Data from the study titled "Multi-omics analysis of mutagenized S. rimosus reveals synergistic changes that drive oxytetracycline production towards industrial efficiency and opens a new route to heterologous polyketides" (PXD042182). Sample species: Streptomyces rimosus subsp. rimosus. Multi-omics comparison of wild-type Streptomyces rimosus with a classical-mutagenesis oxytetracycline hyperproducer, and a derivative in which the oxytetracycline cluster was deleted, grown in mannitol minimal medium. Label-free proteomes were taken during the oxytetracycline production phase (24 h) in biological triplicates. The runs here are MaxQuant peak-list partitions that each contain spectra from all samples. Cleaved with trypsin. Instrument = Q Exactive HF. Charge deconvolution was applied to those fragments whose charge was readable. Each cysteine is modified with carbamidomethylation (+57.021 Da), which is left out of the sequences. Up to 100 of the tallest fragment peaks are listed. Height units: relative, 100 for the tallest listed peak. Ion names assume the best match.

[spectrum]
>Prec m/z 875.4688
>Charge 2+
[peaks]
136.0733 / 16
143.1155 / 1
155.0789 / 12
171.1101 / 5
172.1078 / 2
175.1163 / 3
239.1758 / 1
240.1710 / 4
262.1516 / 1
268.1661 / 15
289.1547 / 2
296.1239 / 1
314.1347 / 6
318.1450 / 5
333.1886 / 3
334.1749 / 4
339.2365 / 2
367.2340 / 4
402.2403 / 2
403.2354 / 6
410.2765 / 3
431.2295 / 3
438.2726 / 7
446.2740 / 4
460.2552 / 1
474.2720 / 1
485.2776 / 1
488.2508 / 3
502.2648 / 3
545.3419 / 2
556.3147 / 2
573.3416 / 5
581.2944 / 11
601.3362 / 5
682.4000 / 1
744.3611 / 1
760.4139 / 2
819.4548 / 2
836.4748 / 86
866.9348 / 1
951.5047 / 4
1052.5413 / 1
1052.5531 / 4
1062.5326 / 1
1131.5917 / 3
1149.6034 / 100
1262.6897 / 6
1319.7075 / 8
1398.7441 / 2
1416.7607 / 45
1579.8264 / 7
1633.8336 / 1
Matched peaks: 262.1516 y2, 333.1886 y3, 446.2740 y4, 545.3419 y5, 682.4000 y6, 836.4748 y8, 951.5047 y9, 1052.5531 y10, 1149.6034 y11, 1262.6897 y12, 1319.7075 y13, 1416.7607 y14, 1579.8264 y15, 334.1749 b3, 431.2295 b4, 488.2508 b5, 601.3362 b6, 819.4548 y8-NH3, 1131.5917 y11-H2O, 1398.7441 y14-H2O, 1633.8336 y16-NH3, 143.1155 a2, 403.2354 a4, 460.2552 a5, 573.3416 a6, 268.1661 internal PGL, 296.1239 internal PTD-H2O, 314.1347 internal PTD, 318.1450 internal YPG, 581.2944 internal PGLPTD, 136.0733 imm Y
Best hit: VAYPGLPTDPGHVIASR
Confidence: near certain, 99%
Chemical formula: C79H124N22O23; Theoretical neutral mass: 1748.9210 Da; Precursor mass error: +1.2 ppm; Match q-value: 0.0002; Taxon: Streptomyces rimosus; Measured neutral mass: 1748.923 Da; Residues the ladder does not order: V1-A2, P10-G11, S16-R17